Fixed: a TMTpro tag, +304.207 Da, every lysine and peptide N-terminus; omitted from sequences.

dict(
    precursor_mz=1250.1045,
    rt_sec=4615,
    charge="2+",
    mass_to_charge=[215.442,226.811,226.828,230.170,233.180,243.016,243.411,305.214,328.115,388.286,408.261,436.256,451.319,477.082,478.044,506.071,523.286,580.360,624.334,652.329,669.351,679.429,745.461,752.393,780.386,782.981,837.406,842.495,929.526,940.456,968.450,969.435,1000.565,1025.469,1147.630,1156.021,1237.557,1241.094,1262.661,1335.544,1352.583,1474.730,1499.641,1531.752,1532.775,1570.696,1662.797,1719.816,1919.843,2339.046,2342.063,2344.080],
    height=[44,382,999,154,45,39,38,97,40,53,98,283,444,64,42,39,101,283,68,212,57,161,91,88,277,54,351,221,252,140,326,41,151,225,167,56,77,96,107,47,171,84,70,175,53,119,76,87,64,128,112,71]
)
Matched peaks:
- 451.32: y1+ +K
- 580.36: y2+ +E
- 679.43: y3+ +V
- 842.50: y4+ +Y
- 929.53: y5+ +S
- 1000.57: y6+ +A
- 1147.63: y7+ +F
- 1262.66: y8+ +D
- 1474.73: y10+ +PD
- 1531.75: y11+ +G
- 1662.80: y12+ +M
- 1719.82: y13+ +G
- 436.26: b1+ +M
- 523.29: b2+ +S
- 652.33: b3+ +E
- 780.39: b4+ +Q
- 837.41: b5+ +G
- 968.45: b6+ +M
- 1025.47: b7+ +G
- 1237.56: b9+ +PD
- 1352.58: b10+ +D
- 1499.64: b11+ +F
- 1570.70: b12+ +A
- 1919.84: b15+ +SYV
- 1335.54: b10-NH3+
- 408.26: a1+
- 624.33: a3+
- 752.39: a4+
- 940.46: a6+
- 1241.09: prec-H2O++
- 328.12: PDD internal
- 305.21: cleaved tag
Hits: {"MSEQGMGPDDFASYVEK": "secure"}
Mass error: -0.4 ppm | Explained intensity: 67% | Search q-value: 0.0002 | Taxon: Bdellovibrio bacteriovorus | Order taken from the database: P8-D9

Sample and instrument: The sample under study is from Bdellovibrio bacteriovorus HD100. Conditions of this sample: strain: HD100 and K-12 MG1655; material: cell pellet; genotype: wild type; medium: Ca/HEPES buffer. The proteins were cleaved with trypsin. For these measurements the instrument was Orbitrap Fusion Lumos.